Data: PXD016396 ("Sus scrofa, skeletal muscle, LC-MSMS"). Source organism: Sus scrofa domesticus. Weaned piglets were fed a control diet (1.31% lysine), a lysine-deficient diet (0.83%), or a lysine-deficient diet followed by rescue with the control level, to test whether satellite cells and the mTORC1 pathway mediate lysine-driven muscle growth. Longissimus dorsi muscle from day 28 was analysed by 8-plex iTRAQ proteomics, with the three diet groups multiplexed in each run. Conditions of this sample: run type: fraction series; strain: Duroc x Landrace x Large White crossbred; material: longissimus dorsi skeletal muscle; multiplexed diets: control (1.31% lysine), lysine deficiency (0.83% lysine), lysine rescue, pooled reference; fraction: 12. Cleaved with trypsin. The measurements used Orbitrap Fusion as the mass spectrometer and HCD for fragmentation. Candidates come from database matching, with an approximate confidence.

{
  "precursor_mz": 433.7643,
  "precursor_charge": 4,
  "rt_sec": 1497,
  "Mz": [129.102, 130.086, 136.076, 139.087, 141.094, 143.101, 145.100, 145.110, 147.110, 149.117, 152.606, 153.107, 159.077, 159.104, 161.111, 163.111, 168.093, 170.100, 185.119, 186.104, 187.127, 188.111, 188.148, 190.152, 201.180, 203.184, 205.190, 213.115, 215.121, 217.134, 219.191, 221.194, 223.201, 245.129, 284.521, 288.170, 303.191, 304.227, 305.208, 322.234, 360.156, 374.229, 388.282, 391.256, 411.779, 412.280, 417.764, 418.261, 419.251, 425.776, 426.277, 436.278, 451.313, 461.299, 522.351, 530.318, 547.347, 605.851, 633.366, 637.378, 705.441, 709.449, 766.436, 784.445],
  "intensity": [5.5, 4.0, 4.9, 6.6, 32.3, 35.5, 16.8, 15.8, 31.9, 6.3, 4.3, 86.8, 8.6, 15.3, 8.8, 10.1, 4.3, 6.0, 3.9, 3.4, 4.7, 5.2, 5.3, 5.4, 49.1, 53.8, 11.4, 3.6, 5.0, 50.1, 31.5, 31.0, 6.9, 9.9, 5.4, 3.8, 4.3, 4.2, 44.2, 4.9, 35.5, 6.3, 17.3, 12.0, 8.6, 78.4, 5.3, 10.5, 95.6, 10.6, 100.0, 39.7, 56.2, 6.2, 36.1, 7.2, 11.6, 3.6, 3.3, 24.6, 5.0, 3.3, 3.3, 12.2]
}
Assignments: {"305.208": "whole tag", "391.256": "a1", "417.764": "b2-NH3^2", "419.251": "b1", "426.277": "b2^2", "451.313": "y1", "522.351": "y2", "605.851": "b5^2", "637.378": "y3", "766.436": "y4-H2O", "784.445": "y4"}
Peptide call: (itraq8)-NK(itraq8)PFDAK(itraq8) 99%
Calculated mass: 1731.0447 Da
Precursor mass error: -9.6 ppm
Intensity explained: 32%
Bond coverage: 6 of 6
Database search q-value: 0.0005
Termini: one end was not made by the enzyme